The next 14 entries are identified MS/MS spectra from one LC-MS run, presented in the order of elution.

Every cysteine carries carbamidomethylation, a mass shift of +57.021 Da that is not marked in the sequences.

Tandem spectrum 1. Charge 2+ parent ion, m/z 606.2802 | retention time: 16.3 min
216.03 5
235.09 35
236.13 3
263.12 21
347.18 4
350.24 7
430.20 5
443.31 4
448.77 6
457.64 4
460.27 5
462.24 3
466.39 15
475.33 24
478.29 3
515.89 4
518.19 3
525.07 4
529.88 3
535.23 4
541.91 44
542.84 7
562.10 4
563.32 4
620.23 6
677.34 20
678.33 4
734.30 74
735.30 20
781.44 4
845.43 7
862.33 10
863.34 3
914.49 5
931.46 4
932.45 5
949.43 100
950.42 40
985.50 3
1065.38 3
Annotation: 347.18 [y3 +AEK]; 462.24 [y4 +D]; 620.23 [y6 +GT]; 677.34 [y7 +G]; 734.30 [y8 +G]; 862.33 [y9 +Q]; 949.43 [y10 +S]; 475.33 [y10++]; 263.12 [b2 +YV]; 350.24 [b3 +S]; 478.29 [b4 +Q]; 535.23 [b5 +G]; 1065.38 [b11]; 845.43 [y9-NH3]; 931.46 [y10-H2O]; 932.45 [y10-NH3]; 466.39 [y10-H2O++]; 460.27 [b4-H2O]; 518.19 [b5-NH3]; 235.09 [a2]; 678.33 [y7 M+1]; 735.30 [y8 M+1]; 863.34 [y9 M+1]; 950.42 [y10 M+1]
Hits:
1. YVSQGGGTDAEK, probability 99%
Elemental formula: C50H78N14O21
Share of listed intensity explained: 79%
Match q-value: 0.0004
Stretches of unproven order: Y1-V2, G7-T8, A10-E11

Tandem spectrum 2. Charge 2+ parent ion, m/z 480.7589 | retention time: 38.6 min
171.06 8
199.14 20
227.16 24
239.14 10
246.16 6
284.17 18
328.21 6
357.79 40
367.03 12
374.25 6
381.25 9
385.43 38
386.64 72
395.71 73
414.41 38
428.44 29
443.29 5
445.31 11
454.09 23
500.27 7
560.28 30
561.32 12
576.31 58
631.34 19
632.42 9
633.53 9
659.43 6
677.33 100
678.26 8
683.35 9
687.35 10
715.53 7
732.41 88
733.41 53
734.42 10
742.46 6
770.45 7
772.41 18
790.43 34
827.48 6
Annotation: 246.16 [y2 +AR]; 374.25 [y3 +Q]; 576.31 [y5 +DS]; 677.33 [y6 +T]; 790.43 [y7 +L]; 395.71 [y7++]; 171.06 [b2 +GL]; 284.17 [b3 +L]; 500.27 [b5 +TD]; 715.53 [b7 +SQ]; 443.29 [y4-H2O]; 659.43 [y6-H2O]; 772.41 [y7-H2O]; 687.35 [a7]; 678.26 [y6 M+1]
Hits:
1. GLLTDSQAR, probability 99%
Elemental formula: C39H69N13O15
Share of listed intensity explained: 38%
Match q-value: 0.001
Stretches of unproven order: G1-L2, A8-R9

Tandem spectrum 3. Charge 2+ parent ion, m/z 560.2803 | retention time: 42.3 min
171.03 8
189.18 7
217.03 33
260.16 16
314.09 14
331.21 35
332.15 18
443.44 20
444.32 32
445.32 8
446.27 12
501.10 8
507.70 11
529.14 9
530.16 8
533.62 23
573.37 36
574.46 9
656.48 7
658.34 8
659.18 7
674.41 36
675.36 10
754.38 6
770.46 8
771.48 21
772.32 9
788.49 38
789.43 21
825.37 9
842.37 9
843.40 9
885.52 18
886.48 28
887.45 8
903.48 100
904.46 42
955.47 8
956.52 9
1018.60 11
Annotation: 260.16 [y2 +LK]; 331.21 [y3 +A]; 444.32 [y4 +L]; 573.37 [y5 +E]; 674.41 [y6 +T]; 788.49 [y7 +N]; 903.48 [y8 +D]; 1018.60 [y9 +D]; 217.03 [b2 +TD]; 332.15 [b3 +D]; 446.27 [b4 +N]; 656.48 [y6-H2O]; 770.46 [y7-H2O]; 771.48 [y7-NH3]; 885.52 [y8-H2O]; 886.48 [y8-NH3]; 443.44 [y8-H2O++]; 314.09 [b3-H2O]; 529.14 [b5-H2O]; 658.34 [b6-H2O]; 842.37 [b8-H2O]; 843.40 [b8-NH3]; 955.47 [b9-H2O]; 956.52 [b9-NH3]; 189.18 [a2]; 445.32 [y4 M+1]; 574.46 [y5 M+1]; 675.36 [y6 M+1]; 789.43 [y7 M+1]; 887.45 [y8-NH3 M+1]; 904.46 [y8 M+1]
Hits:
1. TDDNTELALK, probability 99%
Elemental formula: C46H78N12O20
Share of listed intensity explained: 88%
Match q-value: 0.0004
Stretches of unproven order: L9-K10

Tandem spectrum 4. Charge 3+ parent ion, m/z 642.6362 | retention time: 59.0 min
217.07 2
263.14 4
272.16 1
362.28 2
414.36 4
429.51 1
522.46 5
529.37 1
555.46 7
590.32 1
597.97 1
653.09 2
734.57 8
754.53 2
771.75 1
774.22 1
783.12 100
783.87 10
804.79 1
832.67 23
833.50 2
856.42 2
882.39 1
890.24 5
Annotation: 734.57 [y12++]; 783.12 [y13++ +P]; 832.67 [y14++ +V]; 555.46 [y14+++]; 263.14 [b2 +FD]; 362.28 [b3 +V]
Hits:
1. FDVPYYEENPNKPGEK, probability 90%
Elemental formula: C88H124N20O29
Share of listed intensity explained: 77%
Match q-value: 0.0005
Stretches of unproven order: F1-D2, Y5-K16

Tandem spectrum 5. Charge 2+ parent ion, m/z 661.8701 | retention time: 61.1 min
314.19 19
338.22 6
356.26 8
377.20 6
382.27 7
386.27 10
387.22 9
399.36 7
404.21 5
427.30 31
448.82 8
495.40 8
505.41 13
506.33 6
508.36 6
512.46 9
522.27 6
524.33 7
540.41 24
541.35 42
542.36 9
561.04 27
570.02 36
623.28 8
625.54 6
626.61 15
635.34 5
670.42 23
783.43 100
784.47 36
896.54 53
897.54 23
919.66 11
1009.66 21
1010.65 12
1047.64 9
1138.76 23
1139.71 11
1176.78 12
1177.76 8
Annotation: 404.21 [y3 +QEK]; 541.35 [y4 +H]; 670.42 [y5 +E]; 783.43 [y6 +L]; 896.54 [y7 +L]; 448.82 [y7++]; 1009.66 [y8 +L]; 505.41 [y8++]; 1138.76 [y9 +E]; 570.02 [y9++]; 626.61 [y10++ +I]; 314.19 [b3 +AIE]; 427.30 [b4 +L]; 540.41 [b5 +L]; 919.66 [b8 +LEH]; 1047.64 [b9 +Q]; 1176.78 [b10 +E]; 386.27 [y3-H2O]; 524.33 [y4-NH3]; 561.04 [y9-H2O++]; 522.27 [b5-H2O]; 635.34 [b6-H2O]; 399.36 [a4]; 625.54 [a6]; 542.36 [y4 M+1]; 784.47 [y6 M+1]; 897.54 [y7 M+1]; 1010.65 [y8 M+1]; 1139.71 [y9 M+1]; 1177.76 [b10 M+1]
Hits:
1. AIELLLEHQEK, probability 99%
Elemental formula: C59H99N15O19
Share of listed intensity explained: 89%
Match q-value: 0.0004
Stretches of unproven order: none

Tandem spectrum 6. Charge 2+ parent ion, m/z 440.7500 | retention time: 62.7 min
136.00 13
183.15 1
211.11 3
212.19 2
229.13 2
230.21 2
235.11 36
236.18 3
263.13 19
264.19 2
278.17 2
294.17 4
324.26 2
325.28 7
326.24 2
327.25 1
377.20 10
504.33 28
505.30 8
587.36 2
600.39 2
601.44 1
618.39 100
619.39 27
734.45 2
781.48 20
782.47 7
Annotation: 294.17 [y2 +FK]; 504.33 [y4 +PL]; 618.39 [y5 +N]; 781.48 [y6 +Y]; 263.13 [b2 +VY]; 377.20 [b3 +N]; 587.36 [b5 +PL]; 734.45 [b6 +F]; 235.11 [a2]; 136.00 [imm. Y]; 505.30 [y4 M+1]; 619.39 [y5 M+1]; 782.47 [y6 M+1]
Hits:
1. VYNPLFK, probability 99%
Elemental formula: C44H65N9O10
Share of listed intensity explained: 90%
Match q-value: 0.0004
Stretches of unproven order: P4-L5

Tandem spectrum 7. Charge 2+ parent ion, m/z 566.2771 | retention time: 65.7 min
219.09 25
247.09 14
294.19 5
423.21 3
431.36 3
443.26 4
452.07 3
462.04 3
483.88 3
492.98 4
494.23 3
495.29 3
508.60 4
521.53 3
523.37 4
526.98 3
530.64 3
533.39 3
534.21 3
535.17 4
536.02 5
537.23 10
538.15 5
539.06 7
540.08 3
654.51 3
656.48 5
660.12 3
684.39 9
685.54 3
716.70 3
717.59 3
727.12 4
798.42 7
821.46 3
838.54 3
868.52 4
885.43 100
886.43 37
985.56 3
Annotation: 294.19 [y2 +FK]; 423.21 [y3 +E]; 537.23 [y4 +N]; 684.39 [y5 +F]; 798.42 [y6 +N]; 885.43 [y7 +S]; 443.26 [y7++]; 247.09 [b2 +FV]; 985.56 [b8]; 219.09 [a2]; 685.54 [y5 M+1]; 886.43 [y7 M+1]
Hits:
1. FVSNFNEFK, probability 99%
Elemental formula: C54H74N12O15
Share of listed intensity explained: 69%
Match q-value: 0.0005
Stretches of unproven order: F1-V2

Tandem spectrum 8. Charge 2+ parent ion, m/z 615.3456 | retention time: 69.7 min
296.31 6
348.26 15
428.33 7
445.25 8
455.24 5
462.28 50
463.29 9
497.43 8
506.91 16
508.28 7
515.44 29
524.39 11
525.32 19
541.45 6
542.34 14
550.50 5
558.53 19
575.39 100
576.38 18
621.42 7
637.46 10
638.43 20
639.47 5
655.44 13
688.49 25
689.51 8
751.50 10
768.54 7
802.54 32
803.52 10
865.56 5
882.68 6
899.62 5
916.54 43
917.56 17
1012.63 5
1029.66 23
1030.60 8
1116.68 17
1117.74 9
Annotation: 348.26 [y3 +SNK]; 462.28 [y4 +N]; 575.39 [y5 +I]; 688.49 [y6 +I]; 802.54 [y7 +N]; 916.54 [y8 +N]; 1029.66 [y9 +L]; 515.44 [y9++]; 1116.68 [y10 +S]; 428.33 [b4]; 542.34 [b5 +N]; 655.44 [b6 +I]; 768.54 [b7 +I]; 882.68 [b8 +N]; 445.25 [y4-NH3]; 899.62 [y8-NH3]; 1012.63 [y9-NH3]; 296.31 [b3-H2O]; 524.39 [b5-H2O]; 525.32 [b5-NH3]; 637.46 [b6-H2O]; 638.43 [b6-NH3]; 751.50 [b7-NH3]; 865.56 [b8-NH3]; 463.29 [y4 M+1]; 576.38 [y5 M+1]; 639.47 [b6-NH3 M+1]; 689.51 [y6 M+1]; 803.52 [y7 M+1]; 917.56 [y8 M+1]; 1030.60 [y9 M+1]; 1117.74 [y10 M+1]
Hits:
1. ISLNNIINSNK, probability 99%
Elemental formula: C52H92N16O18
Share of listed intensity explained: 89%
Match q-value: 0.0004
Stretches of unproven order: S9-K11

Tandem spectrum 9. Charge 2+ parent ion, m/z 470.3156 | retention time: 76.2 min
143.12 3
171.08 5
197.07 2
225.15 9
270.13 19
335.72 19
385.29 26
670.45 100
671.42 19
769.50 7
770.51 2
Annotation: 670.45 [y6]; 335.72 [y6++]; 769.50 [y7 +V]; 385.29 [y7++]; 171.08 [b2 +GL]; 270.13 [b3 +V]; 143.12 [a2]; 671.42 [y6 M+1]; 770.51 [y7 M+1]
Hits:
1. GLVPIVTLK, probability 90%
Elemental formula: C45H82N10O11
Share of listed intensity explained: 95%
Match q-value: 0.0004
Stretches of unproven order: G1-L2, P4-K9

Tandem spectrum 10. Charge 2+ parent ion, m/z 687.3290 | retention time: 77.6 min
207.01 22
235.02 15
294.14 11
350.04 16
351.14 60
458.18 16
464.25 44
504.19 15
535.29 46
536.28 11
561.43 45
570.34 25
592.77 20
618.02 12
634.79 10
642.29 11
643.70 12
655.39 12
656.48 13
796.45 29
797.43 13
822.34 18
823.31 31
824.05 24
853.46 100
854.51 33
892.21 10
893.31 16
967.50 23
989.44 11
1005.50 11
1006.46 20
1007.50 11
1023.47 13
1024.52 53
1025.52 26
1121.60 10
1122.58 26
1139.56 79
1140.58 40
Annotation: 294.14 [y2 +FK]; 351.14 [y3 +G]; 464.25 [y4 +L]; 535.29 [y5 +A]; 796.45 [y7 +NF]; 853.46 [y8 +G]; 967.50 [y9 +N]; 1024.52 [y10 +G]; 1139.56 [y11 +D]; 570.34 [y11++]; 643.70 [y12++ +F]; 235.02 [b2 +SF]; 350.04 [b3 +D]; 1023.47 [b10]; 1121.60 [y11-H2O]; 1122.58 [y11-NH3]; 561.43 [y11-H2O++]; 634.79 [y12-H2O++]; 504.19 [b5-NH3]; 822.34 [b8-NH3]; 893.31 [b9-NH3]; 1005.50 [b10-H2O]; 207.01 [a2]; 1006.46 [b10-NH3 or y10-H2O]; 536.28 [y5 M+1]; 797.43 [y7 M+1]; 854.51 [y8 M+1]; 1025.52 [y10 M+1]; 1140.58 [y11 M+1]
Hits:
1. SFDGNGNFALGFK, probability 99%
Elemental formula: C63H88N16O19
Share of listed intensity explained: 83%
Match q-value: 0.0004
Stretches of unproven order: N7-F8, F12-K13

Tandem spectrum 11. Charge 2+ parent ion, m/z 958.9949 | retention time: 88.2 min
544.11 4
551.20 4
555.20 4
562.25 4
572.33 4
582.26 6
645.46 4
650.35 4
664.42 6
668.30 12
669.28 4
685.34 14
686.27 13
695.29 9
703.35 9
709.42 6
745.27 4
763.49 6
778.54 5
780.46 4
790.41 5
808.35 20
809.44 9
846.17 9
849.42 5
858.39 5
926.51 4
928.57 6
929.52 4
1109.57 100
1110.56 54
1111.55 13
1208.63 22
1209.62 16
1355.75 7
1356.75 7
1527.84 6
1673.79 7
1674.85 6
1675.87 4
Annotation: 664.42 [y6]; 778.54 [y7 +N]; 849.42 [y8 +A]; 1109.57 [y10 +YP]; 555.20 [y10++]; 1208.63 [y11 +V]; 1355.75 [y12 +F]; 1527.84 [y14 +GD]; 846.17 [y15++ +Y]; 562.25 [b5]; 709.42 [b6 +F]; 808.35 [b7 +V]; 928.57 [y9-H2O]; 790.41 [b7-H2O]; 780.46 [a7]; 809.44 [b7 M+1]; 1110.56 [y10 M+1]; 1209.62 [y11 M+1]; 1356.75 [y12 M+1]
Hits:
1. ILYGDFVYPANYGSIPK, probability 99%
Elemental formula: C93H133N19O25
Share of listed intensity explained: 68%
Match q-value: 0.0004
Stretches of unproven order: G4-D5, Y8-P9, Y12-K17

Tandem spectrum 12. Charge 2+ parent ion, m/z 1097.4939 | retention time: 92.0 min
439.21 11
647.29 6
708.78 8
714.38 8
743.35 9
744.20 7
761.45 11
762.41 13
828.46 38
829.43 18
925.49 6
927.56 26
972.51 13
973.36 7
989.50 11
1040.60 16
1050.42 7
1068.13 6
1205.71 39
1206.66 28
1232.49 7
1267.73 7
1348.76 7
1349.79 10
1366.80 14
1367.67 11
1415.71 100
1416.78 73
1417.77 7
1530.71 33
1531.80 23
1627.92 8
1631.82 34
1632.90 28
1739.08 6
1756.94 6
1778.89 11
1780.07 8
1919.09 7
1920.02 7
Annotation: 439.21 [y3 +YEK]; 714.38 [y5 +FQ]; 828.46 [y6 +N]; 927.56 [y7 +V]; 1205.71 [y9 +DY]; 1415.71 [y11 +PI]; 708.78 [y11++]; 1530.71 [y12 +D]; 1631.82 [y13 +T]; 1778.89 [y14 +F]; 989.50 [b9]; 1267.73 [b11 +DY]; 1366.80 [b12 +V]; 1627.92 [b14 +NF]; 1919.09 [b16 +QY]; 647.29 [b6-NH3]; 761.45 [b7-H2O]; 762.41 [b7-NH3]; 972.51 [b9-NH3]; 1348.76 [b12-H2O]; 1349.79 [b12-NH3]; 829.43 [y6 M+1]; 973.36 [b9-NH3 M+1]; 1206.66 [y9 M+1]; 1367.67 [b12 M+1]; 1416.78 [y11 M+1]; 1531.80 [y12 M+1]; 1632.90 [y13 M+1]; 1780.07 [y14 M+1]; 1920.02 [b16 M+1]
Hits:
1. AENTFTDPIDYVNFQYEK, probability 90%
Elemental formula: C100H140N22O34
Share of listed intensity explained: 89%
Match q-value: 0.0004
Stretches of unproven order: A1-T4, P8-I9, D10-Y11, E17-K18

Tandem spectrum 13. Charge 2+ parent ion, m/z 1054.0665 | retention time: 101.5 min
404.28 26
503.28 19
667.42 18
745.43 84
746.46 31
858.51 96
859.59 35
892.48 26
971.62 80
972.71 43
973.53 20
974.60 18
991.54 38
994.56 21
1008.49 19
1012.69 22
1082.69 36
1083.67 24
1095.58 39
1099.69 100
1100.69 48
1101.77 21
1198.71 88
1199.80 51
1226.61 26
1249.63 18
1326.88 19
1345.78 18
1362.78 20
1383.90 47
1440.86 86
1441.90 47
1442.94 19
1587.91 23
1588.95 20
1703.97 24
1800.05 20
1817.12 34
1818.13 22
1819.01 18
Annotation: 404.28 [y4]; 745.43 [y7 +NQV]; 858.51 [y8 +L]; 971.62 [y9 +L]; 1099.69 [y10 +Q]; 1198.71 [y11 +V]; 1326.88 [y12 +Q]; 1383.90 [y13 +G]; 1440.86 [y14 +G]; 1587.91 [y15 +F]; 667.42 [b5]; 1008.49 [b9]; 1249.63 [b11 +QL]; 1362.78 [b12 +L]; 1703.97 [b15 +NQV]; 1817.12 [b16 +I]; 1082.69 [y10-NH3]; 892.48 [b8-NH3]; 1345.78 [b12-NH3]; 1800.05 [b16-NH3]; 503.28 [b4-NH3 or y5]; 746.46 [y7 M+1]; 859.59 [y8 M+1]; 972.71 [y9 M+1]; 1083.67 [y10-NH3 M+1]; 1100.69 [y10 M+1]; 1199.80 [y11 M+1]; 1441.90 [y14 M+1]; 1588.95 [y15 M+1]; 1818.13 [b16 M+1]
Hits:
1. LYENFGGQVQLLNQVISGK, probability 99%
Elemental formula: C95H151N25O29
Share of listed intensity explained: 84%
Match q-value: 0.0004
Stretches of unproven order: L1-N4, N13-V15, S17-K19

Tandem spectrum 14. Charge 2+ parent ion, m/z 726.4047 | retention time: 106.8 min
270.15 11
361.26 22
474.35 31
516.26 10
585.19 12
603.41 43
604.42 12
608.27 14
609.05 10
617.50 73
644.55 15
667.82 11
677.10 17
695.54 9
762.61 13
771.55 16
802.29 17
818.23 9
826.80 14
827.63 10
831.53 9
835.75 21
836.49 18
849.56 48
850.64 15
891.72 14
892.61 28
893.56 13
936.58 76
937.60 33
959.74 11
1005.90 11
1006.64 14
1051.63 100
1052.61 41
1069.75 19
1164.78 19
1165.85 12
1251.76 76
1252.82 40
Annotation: 361.26 [y3 +LTK]; 474.35 [y4 +I]; 603.41 [y5 +E]; 849.56 [y7 +FV]; 936.58 [y8 +S]; 1051.63 [y9 +D]; 1164.78 [y10 +L]; 1251.76 [y11 +S]; 677.10 [y12++ +T]; 516.26 [b5]; 617.50 [y11-H2O++]; 270.15 [b3-H2O]; 831.53 [y7-H2O or b8-H2O]; 604.42 [y5 M+1]; 850.64 [y7 M+1]; 937.60 [y8 M+1]; 1052.61 [y9 M+1]; 1165.85 [y10 M+1]; 1252.82 [y11 M+1]
Hits:
1. VTSLDSFVEILTK, probability 99%
Elemental formula: C66H110N14O22
Share of listed intensity explained: 70%
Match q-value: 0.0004
Stretches of unproven order: F7-V8, L11-K13

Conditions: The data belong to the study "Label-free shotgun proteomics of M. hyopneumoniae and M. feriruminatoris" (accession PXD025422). Species listed for the study: Mesomycoplasma hyopneumoniae 232 and Mycoplasma feriruminatoris. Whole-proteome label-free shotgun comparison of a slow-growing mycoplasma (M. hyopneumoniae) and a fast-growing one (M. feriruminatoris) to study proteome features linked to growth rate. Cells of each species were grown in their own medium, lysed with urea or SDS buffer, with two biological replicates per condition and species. Sample details: strain: 232; material: cells; medium: Hayflick medium without glucose with 0.5% sodium pyruvate; time: 48 h growth. Protein digestion was performed with trypsin. Instrument and fragmentation method: LTQ Orbitrap Velos, CID. MS2 resolution: low (0.5 m/z tolerance).